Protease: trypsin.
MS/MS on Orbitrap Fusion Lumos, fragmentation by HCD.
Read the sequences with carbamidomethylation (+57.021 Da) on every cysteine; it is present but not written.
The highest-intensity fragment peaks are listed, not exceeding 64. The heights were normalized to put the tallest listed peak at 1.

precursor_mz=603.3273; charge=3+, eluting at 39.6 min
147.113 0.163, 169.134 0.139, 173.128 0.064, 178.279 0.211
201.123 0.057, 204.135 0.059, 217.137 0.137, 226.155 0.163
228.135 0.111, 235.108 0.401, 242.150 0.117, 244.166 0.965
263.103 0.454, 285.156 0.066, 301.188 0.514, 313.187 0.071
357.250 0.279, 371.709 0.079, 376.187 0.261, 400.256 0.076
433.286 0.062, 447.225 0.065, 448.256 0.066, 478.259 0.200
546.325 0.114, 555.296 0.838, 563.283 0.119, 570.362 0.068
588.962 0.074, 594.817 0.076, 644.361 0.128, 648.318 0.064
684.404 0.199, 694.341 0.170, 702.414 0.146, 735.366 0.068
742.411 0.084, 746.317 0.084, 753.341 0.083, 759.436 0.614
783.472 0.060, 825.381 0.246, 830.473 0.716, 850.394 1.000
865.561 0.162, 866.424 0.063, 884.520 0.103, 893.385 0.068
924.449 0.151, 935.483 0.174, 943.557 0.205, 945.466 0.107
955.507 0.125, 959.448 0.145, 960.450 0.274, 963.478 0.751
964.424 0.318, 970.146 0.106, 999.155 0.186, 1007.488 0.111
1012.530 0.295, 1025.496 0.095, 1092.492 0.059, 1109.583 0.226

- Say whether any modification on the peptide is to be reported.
  Modifications to report: none.

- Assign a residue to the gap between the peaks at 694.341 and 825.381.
  Between the peaks lies a gap of 131.040, matching methionine (M), for which the residue mass is 131.040.

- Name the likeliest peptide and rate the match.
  {"KLSDSYMVTVNGLVPGK": 0.99}

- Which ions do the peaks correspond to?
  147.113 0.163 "y(1)+", 169.134 0.139 "unknown", 173.128 0.064 "unknown", 178.279 0.211 "unknown"
201.123 0.057 "unknown", 204.135 0.059 "y(2)+", 217.137 0.137 "unknown", 226.155 0.163 "unknown"
228.135 0.111 "unknown", 235.108 0.401 "unknown", 242.150 0.117 "unknown", 244.166 0.965 "unknown"
263.103 0.454 "unknown", 285.156 0.066 "unknown", 301.188 0.514 "y(3)+", 313.187 0.071 "unknown"
357.250 0.279 "unknown", 371.709 0.079 "unknown", 376.187 0.261 "unknown", 400.256 0.076 "y(4)+"
433.286 0.062 "unknown", 447.225 0.065 "unknown", 448.256 0.066 "unknown", 478.259 0.200 "unknown"
546.325 0.114 "unknown", 555.296 0.838 "unknown", 563.283 0.119 "unknown", 570.362 0.068 "y(6)+"
588.962 0.074 "unknown", 594.817 0.076 "unknown", 644.361 0.128 "unknown", 648.318 0.064 "b(12)++"
684.404 0.199 "y(7)+", 694.341 0.170 "b(6)+", 702.414 0.146 "unknown", 735.366 0.068 "unknown"
742.411 0.084 "unknown", 746.317 0.084 "unknown", 753.341 0.083 "unknown", 759.436 0.614 "unknown"
783.472 0.060 "y(8)+", 825.381 0.246 "b(7)+", 830.473 0.716 "unknown", 850.394 1.000 "unknown"
865.561 0.162 "unknown", 866.424 0.063 "unknown", 884.520 0.103 "y(9)+", 893.385 0.068 "unknown"
924.449 0.151 "b(8)+", 935.483 0.174 "unknown", 943.557 0.205 "unknown", 945.466 0.107 "unknown"
955.507 0.125 "unknown", 959.448 0.145 "unknown", 960.450 0.274 "unknown", 963.478 0.751 "unknown"
964.424 0.318 "unknown", 970.146 0.106 "unknown", 999.155 0.186 "unknown", 1007.488 0.111 "b(9)-H2O+"
1012.530 0.295 "unknown", 1025.496 0.095 "b(9)+", 1092.492 0.059 "unknown", 1109.583 0.226 "unknown"

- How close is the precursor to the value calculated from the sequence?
  The calculated m/z equals 603.3256; accordingly, the error equals +2.8 ppm.

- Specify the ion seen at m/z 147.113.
  The ion at m/z 147.113 is y(1)+, corresponding to the last residue (K), charge 1+.

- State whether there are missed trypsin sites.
  Total missed: 1 (after K1).